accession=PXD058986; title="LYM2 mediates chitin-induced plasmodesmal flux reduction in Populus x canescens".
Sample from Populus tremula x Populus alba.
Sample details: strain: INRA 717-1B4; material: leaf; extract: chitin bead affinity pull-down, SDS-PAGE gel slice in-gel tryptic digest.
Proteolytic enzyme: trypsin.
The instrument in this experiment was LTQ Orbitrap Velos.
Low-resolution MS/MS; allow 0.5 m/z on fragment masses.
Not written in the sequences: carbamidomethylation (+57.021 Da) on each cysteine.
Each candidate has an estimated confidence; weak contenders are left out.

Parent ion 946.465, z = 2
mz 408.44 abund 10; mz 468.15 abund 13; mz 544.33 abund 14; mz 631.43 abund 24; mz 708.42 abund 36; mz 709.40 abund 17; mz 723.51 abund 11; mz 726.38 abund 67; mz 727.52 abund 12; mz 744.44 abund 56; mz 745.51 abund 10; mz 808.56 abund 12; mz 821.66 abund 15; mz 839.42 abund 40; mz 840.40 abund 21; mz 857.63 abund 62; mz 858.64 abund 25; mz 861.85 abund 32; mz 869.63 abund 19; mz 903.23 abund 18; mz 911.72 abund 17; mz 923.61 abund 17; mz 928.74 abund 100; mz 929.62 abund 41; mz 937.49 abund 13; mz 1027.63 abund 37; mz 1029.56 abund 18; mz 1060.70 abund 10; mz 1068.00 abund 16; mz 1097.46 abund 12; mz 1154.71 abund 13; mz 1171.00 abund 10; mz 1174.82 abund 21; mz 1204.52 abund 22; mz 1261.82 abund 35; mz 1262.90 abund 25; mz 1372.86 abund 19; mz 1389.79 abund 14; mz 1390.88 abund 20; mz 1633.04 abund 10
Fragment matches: 408.44 [y3], 631.43 [b5], 869.63 [y7], 923.61 [y8-NH3], 937.49 [p-H2O++], 1027.63 [y9], 1174.82 [y10], 1261.82 [y11], 1262.90 [y11 iso1], 1372.86 [y12-NH3], 1389.79 [y12]
ID: YPELQSFSAFNSIFNK
Chance of being right: 90%
Molecular formula: C89H126N20O26 | Theoretical neutral mass: 1890.9152 Da | Intensity explained: 24% | Bonds covered: 6 of 15 | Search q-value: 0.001